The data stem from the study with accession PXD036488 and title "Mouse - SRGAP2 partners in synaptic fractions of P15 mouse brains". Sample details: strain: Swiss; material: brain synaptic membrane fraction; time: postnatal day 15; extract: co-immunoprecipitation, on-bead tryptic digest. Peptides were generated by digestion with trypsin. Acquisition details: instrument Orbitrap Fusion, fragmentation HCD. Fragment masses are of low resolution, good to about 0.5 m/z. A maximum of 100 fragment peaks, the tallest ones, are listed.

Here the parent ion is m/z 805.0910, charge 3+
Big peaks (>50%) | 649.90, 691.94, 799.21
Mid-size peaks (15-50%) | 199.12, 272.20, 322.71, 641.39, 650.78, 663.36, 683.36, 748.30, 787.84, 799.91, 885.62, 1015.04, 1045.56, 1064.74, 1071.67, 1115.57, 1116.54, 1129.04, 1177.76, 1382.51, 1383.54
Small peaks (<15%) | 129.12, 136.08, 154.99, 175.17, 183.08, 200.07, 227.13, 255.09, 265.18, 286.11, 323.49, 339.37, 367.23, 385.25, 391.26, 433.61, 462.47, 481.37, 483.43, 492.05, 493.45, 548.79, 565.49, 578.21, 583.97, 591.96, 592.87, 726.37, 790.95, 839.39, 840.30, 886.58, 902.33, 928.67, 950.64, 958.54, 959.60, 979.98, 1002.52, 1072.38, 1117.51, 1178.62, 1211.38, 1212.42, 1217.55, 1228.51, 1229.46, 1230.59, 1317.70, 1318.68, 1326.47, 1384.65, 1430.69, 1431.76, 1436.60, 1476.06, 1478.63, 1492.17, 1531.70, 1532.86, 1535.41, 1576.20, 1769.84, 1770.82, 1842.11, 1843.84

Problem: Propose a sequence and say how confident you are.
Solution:
* RESRDHTTLSDIYLNNIIPR: 0.99

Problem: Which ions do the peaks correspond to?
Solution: 129.12 is a1, 136.08 is Imm-Y, 175.17 is y1, 255.09 is y2-NH3, 265.18 is b4++, 272.20 is y2, 286.11 is b2, 322.71 is b5++, 367.23 is y3-H2O, 385.25 is y3, 391.26 is b6++, 481.37 is y4-NH3, 548.79 is b9++, 649.90 is b11++, 726.37 is y6, 787.84 is b13++, 799.21 is precursor-H2O+++, 839.39 is y7, 885.62 is y15++, 958.54 is b16++, 1002.52 is y8, 1015.04 is b17++, 1064.74 is y18++, 1071.67 is b18++, 1115.57 is y9, 1116.54 is y9 M+1, 1129.04 is y19++, 1317.70 is y11, 1318.68 is y11 M+1, 1430.69 is y12, 1531.70 is y13, 1769.84 is y15, 1770.82 is y15 M+1

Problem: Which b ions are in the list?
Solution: b2, b4, b5, b6, b9, b11, b13, b16, b17 and b18.